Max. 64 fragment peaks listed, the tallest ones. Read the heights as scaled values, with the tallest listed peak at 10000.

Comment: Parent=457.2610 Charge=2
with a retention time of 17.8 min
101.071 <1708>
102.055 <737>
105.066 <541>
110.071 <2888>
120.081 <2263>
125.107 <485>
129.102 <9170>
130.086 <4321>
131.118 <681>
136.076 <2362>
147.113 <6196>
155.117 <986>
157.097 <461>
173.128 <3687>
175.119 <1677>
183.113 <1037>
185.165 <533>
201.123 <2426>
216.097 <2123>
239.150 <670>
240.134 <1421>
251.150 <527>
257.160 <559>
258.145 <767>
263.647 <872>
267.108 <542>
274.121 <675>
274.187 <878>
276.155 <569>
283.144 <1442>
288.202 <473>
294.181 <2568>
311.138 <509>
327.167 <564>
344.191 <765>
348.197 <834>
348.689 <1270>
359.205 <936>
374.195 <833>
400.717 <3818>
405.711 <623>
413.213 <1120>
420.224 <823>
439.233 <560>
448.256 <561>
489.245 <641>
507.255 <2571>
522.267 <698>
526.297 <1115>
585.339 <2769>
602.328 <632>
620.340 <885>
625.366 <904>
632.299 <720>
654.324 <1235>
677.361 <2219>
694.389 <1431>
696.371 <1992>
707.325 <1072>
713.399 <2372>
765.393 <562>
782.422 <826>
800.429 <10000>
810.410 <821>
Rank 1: KQYSLFK - 0.80
Measured neutral mass: 912.507 Da
What each peak is: y1 147.113, y2 294.181, b2 257.160, b3 420.224, b4 507.255, b5 620.340, y1-H2O 129.102, y1-NH3 130.086, b2-H2O 239.150, b2-NH3 240.134, b4-H2O 489.245, b5-H2O 602.328, p-H2O++ 448.256, Q immonium 101.071, F immonium 120.081, Y immonium 136.076

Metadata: Organisms in this study: Homo sapiens and Mycobacterium tuberculosis H37Rv. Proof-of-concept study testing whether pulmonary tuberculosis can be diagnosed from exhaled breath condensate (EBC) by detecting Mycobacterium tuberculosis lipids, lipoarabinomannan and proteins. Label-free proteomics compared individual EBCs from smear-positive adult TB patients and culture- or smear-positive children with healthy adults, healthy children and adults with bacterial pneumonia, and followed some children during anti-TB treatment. Sample conditions: material: exhaled breath condensate; extract: total protein, trypsin digest. Digestion: trypsin. The mass spectrometer used for acquisition was Q Exactive HF-X.